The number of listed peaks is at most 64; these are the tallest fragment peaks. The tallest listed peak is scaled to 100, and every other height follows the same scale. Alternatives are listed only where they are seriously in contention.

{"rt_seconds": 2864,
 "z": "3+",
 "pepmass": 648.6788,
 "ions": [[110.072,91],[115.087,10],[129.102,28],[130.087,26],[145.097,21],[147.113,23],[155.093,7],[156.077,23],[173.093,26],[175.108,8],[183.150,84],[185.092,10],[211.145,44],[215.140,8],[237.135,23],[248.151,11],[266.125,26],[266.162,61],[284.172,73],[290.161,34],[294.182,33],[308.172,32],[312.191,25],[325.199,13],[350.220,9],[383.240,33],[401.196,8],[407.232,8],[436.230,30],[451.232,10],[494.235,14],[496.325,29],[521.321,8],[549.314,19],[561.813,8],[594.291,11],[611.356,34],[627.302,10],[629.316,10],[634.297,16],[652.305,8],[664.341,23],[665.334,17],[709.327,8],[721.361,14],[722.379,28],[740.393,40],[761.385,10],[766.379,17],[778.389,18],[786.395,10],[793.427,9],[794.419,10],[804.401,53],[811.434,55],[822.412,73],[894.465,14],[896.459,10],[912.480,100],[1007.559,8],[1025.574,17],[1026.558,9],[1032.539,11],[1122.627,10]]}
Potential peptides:
#1 GLHQLDGTPLTAEDIVHK (0.99)
Theoretical neutral mass: 1943.0112 Da | Matched intensity: 85% | From protein: Secretogranin-3 (SCG3, Q8WXD2) | Organism: Homo sapiens | Order taken from the database: G1-H3
Identified fragments:
y1 147.113
y2 284.172
y3 383.240
y4 496.325
y5 611.356
y6 740.393
y7 811.434
y8 912.480
y9 1025.574
y10 1122.627
y10²⁺ 561.813
b3 308.172
b4 436.230
b5 549.314
b6 664.341
b7 721.361
b8 822.412
b10 1032.539
y1-H2O 129.102
y1-NH3 130.087
y2-H2O 266.162
y6-H2O 722.379
y7-H2O 793.427
y8-H2O 894.465
y9-H2O 1007.559
b3-H2O 290.161
b8-H2O 804.401
b9-H2O²⁺ 451.232
a5 521.321
a8 794.419
internal TA-CO 145.097
internal TA 173.093
internal PL-CO 183.150
internal PL 211.145
internal LT 215.140
internal VH 237.135
internal HQ 266.125
internal TPL-H2O 294.182
internal TPL 312.191
internal IVH 350.220
internal HQLD 494.235
internal PLTAED 627.302
immonium H 110.072

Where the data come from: Sample organism: Homo sapiens. The data were collected using HCD fragmentation.